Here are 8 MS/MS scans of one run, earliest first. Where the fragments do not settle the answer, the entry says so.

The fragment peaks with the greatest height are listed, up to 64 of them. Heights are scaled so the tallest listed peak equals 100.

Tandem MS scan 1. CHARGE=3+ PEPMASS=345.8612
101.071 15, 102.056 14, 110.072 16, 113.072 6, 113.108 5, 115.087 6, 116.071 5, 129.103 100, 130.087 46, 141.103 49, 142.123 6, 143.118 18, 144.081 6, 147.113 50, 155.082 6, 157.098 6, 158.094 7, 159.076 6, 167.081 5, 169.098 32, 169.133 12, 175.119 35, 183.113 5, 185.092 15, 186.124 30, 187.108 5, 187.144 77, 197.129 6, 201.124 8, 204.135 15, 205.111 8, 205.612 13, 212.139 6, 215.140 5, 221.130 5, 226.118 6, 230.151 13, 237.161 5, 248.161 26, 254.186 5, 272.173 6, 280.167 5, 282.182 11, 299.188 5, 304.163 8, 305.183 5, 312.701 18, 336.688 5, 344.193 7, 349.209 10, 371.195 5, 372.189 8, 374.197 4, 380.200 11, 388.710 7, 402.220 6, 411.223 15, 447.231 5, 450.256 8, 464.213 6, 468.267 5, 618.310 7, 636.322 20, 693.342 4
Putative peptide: TLKGE[+57.0215]TTTK
Reliability: possible, 60%
Close rivals: TLK[+57.0215]GETTTK (unlikely, 10%)
Same sequence; the site is what is uncertain.
Fragment ions (best match):
116.071 → y2-NH3++
129.103 → y1-H2O
130.087 → y1-NH3
147.113 → y1
187.144 → a2
197.129 → b2-H2O
215.140 → b2
230.151 → y2-H2O
248.161 → y2
349.209 → y3
372.189 → int(KGE[+57.0215])
402.220 → y7-H2O++
411.223 → y7++
450.256 → y4
618.310 → y5-H2O
636.322 → y5
693.342 → y6

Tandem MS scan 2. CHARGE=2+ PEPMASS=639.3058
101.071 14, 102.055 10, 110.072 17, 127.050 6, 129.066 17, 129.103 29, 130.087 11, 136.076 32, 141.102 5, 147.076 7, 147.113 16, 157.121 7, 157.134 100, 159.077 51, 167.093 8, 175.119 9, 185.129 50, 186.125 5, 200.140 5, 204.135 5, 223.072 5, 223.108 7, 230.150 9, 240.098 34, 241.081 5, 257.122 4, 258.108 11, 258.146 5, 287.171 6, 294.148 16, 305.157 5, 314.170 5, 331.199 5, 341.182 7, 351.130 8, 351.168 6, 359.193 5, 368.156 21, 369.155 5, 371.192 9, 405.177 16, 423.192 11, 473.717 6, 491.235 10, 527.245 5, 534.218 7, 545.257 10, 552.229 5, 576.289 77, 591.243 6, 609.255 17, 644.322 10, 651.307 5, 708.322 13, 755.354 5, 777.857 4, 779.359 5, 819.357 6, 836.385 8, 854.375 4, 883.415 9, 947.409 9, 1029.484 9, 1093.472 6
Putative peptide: ALEQQVE[+57.0215]EM[+15.9949]K
Reliability: likely, 75%
Fragment ions:
101.071 → imm(Q)
102.055 → imm(E)
129.103 → y1-H2O
130.087 → y1-NH3
147.113 → y1
157.134 → a2
185.129 → b2
230.150 → y2-CH4SO
294.148 → y2
314.170 → b3
359.193 → y3-CH4SO
371.192 → int(LEQ)
405.177 → y3-H2O
423.192 → y3
473.717 → y7-H2O++
545.257 → y4-CH4SO
591.243 → y4-H2O
609.255 → y4
644.322 → y5-CH4SO
708.322 → y5
819.357 → y6-NH3
836.385 → y6
947.409 → y7-NH3
1029.484 → y8-CH4SO
1093.472 → y8

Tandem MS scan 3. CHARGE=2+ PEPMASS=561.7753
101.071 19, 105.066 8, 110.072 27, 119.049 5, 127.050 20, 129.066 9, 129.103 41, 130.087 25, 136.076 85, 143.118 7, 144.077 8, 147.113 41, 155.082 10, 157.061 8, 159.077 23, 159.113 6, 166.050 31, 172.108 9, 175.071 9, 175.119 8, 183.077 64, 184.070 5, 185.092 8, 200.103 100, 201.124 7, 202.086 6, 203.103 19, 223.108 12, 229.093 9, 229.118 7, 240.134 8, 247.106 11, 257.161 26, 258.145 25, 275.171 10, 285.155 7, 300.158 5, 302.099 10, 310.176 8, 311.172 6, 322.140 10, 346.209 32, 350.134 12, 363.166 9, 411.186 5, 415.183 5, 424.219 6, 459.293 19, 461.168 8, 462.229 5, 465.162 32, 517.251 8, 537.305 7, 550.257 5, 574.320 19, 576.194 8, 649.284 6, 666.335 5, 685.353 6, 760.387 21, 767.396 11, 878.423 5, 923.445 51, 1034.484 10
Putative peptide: AQYE[+57.0215]DIAQK
Reliability: likely, 75%
Fragment ions:
101.071 → imm(Q)
129.103 → y1-H2O
130.087 → y1-NH3
136.076 → imm(Y)
147.113 → y1
172.108 → a2
183.077 → b2-NH3
200.103 → b2
201.124 → int(DI-CO)
229.118 → int(DI)
257.161 → y2-H2O
258.145 → y2-NH3
275.171 → y2
300.158 → int(DIA)
302.099 → int(E[+57.0215]D)
322.140 → int(YE[+57.0215]-CO)
346.209 → y3
350.134 → int(YE[+57.0215])
363.166 → b3
415.183 → int(E[+57.0215]DI)
459.293 → y4
462.229 → y7++
465.162 → int(YE[+57.0215]D)
517.251 → y8-H2O++
574.320 → y5
760.387 → y6
923.445 → y7
1034.484 → y8-NH3

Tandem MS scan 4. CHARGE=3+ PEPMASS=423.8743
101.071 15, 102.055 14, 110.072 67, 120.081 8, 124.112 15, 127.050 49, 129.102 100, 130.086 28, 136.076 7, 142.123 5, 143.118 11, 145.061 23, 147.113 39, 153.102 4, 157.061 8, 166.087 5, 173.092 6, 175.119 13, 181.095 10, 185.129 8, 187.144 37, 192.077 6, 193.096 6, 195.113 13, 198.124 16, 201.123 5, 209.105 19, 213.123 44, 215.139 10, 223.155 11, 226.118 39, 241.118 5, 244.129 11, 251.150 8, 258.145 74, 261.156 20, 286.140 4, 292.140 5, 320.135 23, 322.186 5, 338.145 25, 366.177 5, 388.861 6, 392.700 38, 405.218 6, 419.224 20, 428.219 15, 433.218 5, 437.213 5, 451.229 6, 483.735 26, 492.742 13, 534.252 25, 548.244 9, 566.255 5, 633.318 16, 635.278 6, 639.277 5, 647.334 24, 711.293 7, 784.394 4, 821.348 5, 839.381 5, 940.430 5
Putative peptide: [+57.0215]-DLEAHIDSANK
Reliability: possible, 55%
Close rivals: D[+57.0215]LEAHIDSANK (unlikely, 15%)
Same sequence; the site is what is uncertain.
Fragment ions (best match):
102.055 → imm(E)
110.072 → imm(H)
129.102 → y1-H2O
130.086 → y1-NH3
145.061 → a1
147.113 → y1
244.129 → y2-NH3
258.145 → a2
261.156 → y2
286.140 → b2
320.135 → int(EAH-H2O)
322.186 → int(AHI)
338.145 → int(EAH)
366.177 → int(HID)
392.700 → y7++
419.224 → y4
428.219 → y8++
437.213 → int(AHID)
451.229 → int(LEAH)
483.735 → y9-H2O++
492.742 → y9++
534.252 → y5
647.334 → y6
784.394 → y7

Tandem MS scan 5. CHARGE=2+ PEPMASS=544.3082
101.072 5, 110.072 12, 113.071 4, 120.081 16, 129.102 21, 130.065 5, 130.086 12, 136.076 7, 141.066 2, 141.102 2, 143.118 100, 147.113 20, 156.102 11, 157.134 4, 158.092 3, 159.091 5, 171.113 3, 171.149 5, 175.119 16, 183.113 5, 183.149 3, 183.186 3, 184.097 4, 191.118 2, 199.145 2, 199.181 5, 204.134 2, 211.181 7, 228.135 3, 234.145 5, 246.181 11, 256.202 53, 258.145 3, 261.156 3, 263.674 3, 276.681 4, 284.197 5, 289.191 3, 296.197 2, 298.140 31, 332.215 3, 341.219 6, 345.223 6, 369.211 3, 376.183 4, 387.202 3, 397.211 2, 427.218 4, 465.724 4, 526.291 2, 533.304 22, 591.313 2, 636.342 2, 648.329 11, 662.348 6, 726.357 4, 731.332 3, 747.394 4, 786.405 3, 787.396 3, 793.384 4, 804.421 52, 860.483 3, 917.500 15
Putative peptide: [+57.0215]-LLGVDGSTLR
Reliability: probable, 85%
Modified residues: carbamidomethylation on the N-terminus
Molecular formula: C46H82N14O16
Matched intensity: 51%
Bond coverage: 6 of 9
Protein: Unconventional myosin-Ic (PAL_GLEAN10020002, L5JUE5)
Fragment ions:
143.118 → a1
158.092 → y1-NH3
171.113 → b1
175.119 → y1
256.202 → a2
284.197 → b2
341.219 → b3
533.304 → y5
648.329 → y6
747.394 → y7
786.405 → y8-H2O
787.396 → y8-NH3
804.421 → y8
917.500 → y9

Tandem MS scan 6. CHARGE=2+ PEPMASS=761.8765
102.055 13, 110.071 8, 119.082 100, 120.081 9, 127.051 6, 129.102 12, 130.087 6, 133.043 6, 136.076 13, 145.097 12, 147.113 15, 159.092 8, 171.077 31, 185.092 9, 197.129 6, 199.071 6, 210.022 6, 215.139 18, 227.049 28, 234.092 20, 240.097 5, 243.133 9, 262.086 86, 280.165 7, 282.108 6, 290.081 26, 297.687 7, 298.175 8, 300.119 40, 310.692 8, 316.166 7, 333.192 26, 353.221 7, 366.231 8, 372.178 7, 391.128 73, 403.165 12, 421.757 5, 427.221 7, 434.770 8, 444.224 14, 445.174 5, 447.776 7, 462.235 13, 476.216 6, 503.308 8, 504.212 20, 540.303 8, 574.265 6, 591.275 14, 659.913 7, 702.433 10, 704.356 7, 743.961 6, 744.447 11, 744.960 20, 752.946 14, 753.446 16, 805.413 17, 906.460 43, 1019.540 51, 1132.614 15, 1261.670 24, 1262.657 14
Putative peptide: TC[+57.0215]EILTTLEEWK
Reliability: confident, 99%
Modified residues: carbamidomethylation on C2
Molecular formula: C67H107N15O23S
Matched intensity: 54%
Bond coverage: 10 of 11
Fragment ions:
102.055 → imm(E)
129.102 → y1-H2O
130.087 → y1-NH3
133.043 → imm(C(cam))
147.113 → y1
159.092 → imm(W)
197.129 → int(LT-H2O)
215.139 → int(LT)
234.092 → a2
243.133 → int(EI)
262.086 → b2
290.081 → int(C[+57.0215]E)
316.166 → y2-NH3
333.192 → y2
372.178 → int(LEE)
391.128 → b3
403.165 → int(C[+57.0215]EI)
444.224 → y3-H2O
445.174 → int(EEW)
462.235 → y3
476.216 → a4
504.212 → b4
591.275 → y4
704.356 → y5
805.413 → y6
906.460 → y7
1019.540 → y8
1261.670 → y10

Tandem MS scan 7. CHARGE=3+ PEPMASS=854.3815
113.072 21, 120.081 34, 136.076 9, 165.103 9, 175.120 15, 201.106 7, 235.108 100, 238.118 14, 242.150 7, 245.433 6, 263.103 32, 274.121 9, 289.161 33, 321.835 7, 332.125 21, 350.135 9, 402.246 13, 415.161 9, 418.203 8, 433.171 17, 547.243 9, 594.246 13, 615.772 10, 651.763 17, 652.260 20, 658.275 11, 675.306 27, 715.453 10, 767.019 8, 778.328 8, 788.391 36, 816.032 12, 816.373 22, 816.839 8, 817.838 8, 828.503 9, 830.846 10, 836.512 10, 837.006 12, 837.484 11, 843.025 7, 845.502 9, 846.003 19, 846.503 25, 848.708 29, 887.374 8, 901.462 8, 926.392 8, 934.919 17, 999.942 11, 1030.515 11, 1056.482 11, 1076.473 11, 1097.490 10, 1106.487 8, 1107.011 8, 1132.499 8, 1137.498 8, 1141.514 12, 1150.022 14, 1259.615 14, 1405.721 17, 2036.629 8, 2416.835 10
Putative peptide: DFSTLESQLQDTQELLQEENR with a calcium ion in place of two protons (+37.947 Da); the site is not settled
Reliability: probable, 90%
Protein: Myosin-9 (PAL_GLEAN10015410, L5KG11)
Fragment ions:
120.081 → imm(F)
175.120 → y1
235.108 → a2
242.150 → int(QL)
263.103 → b2
289.161 → y2
332.125 → b3-H2O
350.135 → b3
418.203 → y3
433.171 → b4-H2O
547.243 → y4
658.275 → y5-NH3
675.306 → y5
767.019 → y19+++
788.391 → y6
848.708 → precursor-NH3+++
901.462 → y7
926.392 → y15-NH3++
934.919 → y15++
1030.515 → y8
1097.490 → y18-H2O++
1106.487 → y18++
1132.499 → b10-NH3
1141.514 → y19-NH3++
1150.022 → y19++
1259.615 → y10

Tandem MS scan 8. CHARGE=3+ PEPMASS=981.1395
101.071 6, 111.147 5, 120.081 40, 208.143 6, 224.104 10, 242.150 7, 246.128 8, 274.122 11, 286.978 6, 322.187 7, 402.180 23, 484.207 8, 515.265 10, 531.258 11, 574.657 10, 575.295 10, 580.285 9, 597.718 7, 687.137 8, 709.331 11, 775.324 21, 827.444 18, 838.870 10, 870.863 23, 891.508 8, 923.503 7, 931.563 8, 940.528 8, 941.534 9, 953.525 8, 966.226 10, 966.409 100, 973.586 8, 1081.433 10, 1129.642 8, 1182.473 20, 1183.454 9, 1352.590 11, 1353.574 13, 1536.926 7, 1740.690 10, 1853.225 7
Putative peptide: C[+57.0215]LQILAAGLFLPGSM[+15.9949]GITDPC[+57.0215]ESGNFR as its M+1 isotope
Reliability: likely, 65%
Close rivals: C[+57.0215]LQILAAGLFLP[+15.9949]GSMGITDPC[+57.0215]ESGNFR as its M+1 isotope (unlikely, 30%)
Same sequence; the site is what is uncertain.
Protein: Interleukin enhancer-binding factor 2 (PAL_GLEAN10005487, L5JU44)
Fragment ions (best match):
101.071 → imm(Q)
120.081 → imm(F)
242.150 → int(LQ)
246.128 → a2
274.122 → b2
322.187 → y2
402.180 → b3
515.265 → b4
580.285 → y5
709.331 → y6
827.444 → b8
838.870 → y16-CH4SO++
870.863 → y16++
923.503 → b9-NH3
940.528 → b9
941.534 → b9 M+1
966.409 → y8
1081.433 → y9
1182.473 → y10
1352.590 → y12

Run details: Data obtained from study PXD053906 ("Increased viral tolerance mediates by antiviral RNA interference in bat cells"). The material is from Pteropus alecto. Sample details: strain: PaKi (bat kidney cell line); material: cell lysate immunoprecipitate; treatment: Sindbis virus (SINV-GFP) infection; dose: MOI 0.5; time: 24 h post infection; extract: J2 anti-dsRNA antibody pull-down. Digestion protease: trypsin. Spectra from Q Exactive HF, fragmentation method HCD.